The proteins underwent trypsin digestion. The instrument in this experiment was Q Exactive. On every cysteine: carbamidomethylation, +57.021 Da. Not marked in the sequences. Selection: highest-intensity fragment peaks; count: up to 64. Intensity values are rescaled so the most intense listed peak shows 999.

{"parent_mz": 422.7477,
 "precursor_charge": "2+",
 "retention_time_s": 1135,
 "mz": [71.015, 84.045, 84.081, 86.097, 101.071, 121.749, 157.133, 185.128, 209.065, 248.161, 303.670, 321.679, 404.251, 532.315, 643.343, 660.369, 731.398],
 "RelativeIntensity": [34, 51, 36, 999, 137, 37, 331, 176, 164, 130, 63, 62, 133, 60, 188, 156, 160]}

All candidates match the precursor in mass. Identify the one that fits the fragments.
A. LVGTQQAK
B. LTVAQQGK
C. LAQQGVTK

It is C, LAQQGVTK.

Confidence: 0.99
Peak identities: y2 (248.161), y4 (404.251), y5 (532.315), y6 (660.369), y7 (731.398), b2 (185.128), y6-NH3 (643.343), y6-H2O++ (321.679), a2 (157.133), imm. Q-NH3 (84.045), imm. K-NH3 (84.081), imm. L/I (86.097), imm. Q (101.071)